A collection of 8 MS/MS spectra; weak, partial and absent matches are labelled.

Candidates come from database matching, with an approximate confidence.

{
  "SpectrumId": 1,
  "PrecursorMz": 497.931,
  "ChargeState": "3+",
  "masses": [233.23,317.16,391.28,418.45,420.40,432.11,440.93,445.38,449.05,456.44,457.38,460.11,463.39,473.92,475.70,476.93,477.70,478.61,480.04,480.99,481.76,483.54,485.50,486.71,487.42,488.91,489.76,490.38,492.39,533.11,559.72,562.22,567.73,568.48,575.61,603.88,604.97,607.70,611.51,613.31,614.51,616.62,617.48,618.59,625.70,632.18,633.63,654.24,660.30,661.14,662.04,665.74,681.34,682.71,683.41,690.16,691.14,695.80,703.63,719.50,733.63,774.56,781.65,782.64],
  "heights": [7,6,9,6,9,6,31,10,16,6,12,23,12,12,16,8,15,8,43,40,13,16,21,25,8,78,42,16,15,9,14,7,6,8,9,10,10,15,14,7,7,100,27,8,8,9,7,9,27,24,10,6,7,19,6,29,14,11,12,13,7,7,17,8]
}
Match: none found
Measured neutral mass: 1490.771 Da

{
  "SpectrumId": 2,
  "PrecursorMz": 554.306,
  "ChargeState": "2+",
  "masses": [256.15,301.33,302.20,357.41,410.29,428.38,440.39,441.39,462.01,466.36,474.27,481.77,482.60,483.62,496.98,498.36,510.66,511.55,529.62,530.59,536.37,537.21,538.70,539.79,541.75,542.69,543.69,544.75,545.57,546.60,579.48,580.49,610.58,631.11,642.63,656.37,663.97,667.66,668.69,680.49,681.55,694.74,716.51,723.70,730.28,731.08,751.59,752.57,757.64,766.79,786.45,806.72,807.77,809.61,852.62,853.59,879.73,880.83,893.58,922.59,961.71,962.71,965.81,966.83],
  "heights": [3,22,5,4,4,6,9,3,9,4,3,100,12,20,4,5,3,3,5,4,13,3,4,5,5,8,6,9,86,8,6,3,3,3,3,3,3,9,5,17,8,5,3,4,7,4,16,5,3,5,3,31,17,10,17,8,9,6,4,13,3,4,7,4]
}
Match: ARHTTISHGK
How sure: long shot, 35%
Other candidates: another sequence or form (likely, 65%)
Measured neutral mass: 1106.597 Da
Fragment matches: 410.29 y4-H2O+; 428.38 y4+; 466.36 b4+; 545.57 p-H2O++; 680.49 b6+; 681.55 b6+ M+1

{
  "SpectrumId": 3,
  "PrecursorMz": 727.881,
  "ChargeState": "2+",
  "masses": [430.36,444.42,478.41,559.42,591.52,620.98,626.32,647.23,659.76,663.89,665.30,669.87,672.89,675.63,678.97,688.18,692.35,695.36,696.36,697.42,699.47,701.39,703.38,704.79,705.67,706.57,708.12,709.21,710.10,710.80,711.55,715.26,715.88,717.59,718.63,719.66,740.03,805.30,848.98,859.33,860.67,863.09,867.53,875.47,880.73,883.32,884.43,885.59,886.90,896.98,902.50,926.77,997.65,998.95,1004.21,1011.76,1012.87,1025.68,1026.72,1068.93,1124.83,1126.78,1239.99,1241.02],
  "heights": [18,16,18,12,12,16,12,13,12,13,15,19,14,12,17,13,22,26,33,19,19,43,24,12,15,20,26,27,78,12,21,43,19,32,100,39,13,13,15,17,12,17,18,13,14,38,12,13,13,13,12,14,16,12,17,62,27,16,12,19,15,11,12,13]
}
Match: none found
Measured neutral mass: 1453.747 Da

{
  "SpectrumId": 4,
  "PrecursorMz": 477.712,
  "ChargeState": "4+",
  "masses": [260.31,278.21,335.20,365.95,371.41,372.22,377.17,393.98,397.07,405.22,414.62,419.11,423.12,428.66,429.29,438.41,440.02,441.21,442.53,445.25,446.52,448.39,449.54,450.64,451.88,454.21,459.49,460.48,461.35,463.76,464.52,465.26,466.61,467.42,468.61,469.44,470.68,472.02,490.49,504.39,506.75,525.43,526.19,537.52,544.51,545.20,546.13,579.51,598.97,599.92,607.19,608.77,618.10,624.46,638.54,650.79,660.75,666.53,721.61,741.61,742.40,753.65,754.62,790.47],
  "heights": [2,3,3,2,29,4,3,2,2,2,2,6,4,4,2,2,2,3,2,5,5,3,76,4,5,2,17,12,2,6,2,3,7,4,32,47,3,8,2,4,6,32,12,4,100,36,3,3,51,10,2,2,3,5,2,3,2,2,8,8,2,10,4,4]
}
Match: no peptide assigned
Measured neutral mass: 1906.819 Da

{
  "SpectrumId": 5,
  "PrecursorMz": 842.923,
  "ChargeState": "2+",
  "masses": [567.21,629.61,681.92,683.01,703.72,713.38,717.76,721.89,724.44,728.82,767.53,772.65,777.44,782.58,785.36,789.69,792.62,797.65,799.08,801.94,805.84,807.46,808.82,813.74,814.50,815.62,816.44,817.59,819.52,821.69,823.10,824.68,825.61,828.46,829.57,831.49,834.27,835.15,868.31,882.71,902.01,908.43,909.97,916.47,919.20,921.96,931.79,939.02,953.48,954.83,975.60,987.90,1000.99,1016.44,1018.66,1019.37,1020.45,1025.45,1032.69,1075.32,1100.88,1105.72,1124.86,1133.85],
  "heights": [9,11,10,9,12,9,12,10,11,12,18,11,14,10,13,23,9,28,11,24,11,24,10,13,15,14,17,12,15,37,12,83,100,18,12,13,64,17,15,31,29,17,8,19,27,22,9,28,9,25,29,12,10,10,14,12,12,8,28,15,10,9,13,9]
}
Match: unidentified
Measured neutral mass: 1683.831 Da

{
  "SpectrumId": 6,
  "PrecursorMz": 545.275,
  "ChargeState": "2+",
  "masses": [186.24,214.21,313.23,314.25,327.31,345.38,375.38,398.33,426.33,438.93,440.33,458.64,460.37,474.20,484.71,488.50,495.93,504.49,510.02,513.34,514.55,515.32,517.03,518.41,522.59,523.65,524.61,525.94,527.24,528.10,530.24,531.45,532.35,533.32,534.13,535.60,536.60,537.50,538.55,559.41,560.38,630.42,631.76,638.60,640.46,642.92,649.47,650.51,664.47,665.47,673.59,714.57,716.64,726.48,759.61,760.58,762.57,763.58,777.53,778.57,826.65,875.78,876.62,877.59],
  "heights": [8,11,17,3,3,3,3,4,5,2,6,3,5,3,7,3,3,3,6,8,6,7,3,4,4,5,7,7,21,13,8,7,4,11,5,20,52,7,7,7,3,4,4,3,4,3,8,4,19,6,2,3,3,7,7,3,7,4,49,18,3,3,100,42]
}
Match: NVVLEDDSAK
How sure: likely, 70%
Other candidates: another sequence or form (long shot, 30%)
Measured neutral mass: 1088.535 Da
Fragment matches: 186.24 a2+; 214.21 b2+; 313.23 b3+; 398.33 a4+; 426.33 b4+; 518.41 y5-NH3+; 536.60 p-H2O++; 664.47 y6+; 665.47 y6+ M+1; 777.53 y7+; 778.57 y7+ M+1; 876.62 y8+; 877.59 y8+ M+1

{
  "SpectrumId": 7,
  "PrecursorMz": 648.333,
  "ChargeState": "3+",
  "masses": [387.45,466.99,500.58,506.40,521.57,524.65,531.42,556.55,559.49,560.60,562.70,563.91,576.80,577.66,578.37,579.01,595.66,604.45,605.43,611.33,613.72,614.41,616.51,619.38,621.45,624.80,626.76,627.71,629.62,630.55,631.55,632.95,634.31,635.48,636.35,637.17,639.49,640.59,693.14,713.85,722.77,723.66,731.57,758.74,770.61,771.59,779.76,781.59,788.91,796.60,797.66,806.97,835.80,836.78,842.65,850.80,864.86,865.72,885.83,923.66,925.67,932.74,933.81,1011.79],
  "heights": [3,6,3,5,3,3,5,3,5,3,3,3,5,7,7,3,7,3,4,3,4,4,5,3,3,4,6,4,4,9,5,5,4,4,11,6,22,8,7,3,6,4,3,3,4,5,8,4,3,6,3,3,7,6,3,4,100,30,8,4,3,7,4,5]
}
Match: unassigned
Measured neutral mass: 1941.977 Da

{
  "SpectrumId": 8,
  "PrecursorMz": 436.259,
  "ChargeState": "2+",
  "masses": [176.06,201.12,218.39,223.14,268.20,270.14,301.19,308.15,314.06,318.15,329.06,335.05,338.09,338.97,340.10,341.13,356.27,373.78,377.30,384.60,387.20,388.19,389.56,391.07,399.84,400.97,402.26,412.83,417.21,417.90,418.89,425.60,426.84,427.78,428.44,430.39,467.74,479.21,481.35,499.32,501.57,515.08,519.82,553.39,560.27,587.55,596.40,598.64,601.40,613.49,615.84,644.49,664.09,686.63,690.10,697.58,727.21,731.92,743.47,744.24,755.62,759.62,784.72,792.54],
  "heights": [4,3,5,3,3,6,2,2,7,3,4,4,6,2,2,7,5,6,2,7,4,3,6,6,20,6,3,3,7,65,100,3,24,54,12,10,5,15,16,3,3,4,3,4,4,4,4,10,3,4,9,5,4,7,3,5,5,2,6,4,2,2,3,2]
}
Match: unidentified
Measured neutral mass: 870.503 Da

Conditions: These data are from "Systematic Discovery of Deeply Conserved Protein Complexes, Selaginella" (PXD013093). The origin of the sample is Selaginella moellendorffii. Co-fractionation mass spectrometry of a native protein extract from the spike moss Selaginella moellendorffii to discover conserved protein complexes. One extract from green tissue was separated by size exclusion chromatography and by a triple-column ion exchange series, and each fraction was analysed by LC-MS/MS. The digestion used trypsin. Acquired on Orbitrap Fusion Lumos. Fragment tolerance: 0.5 m/z.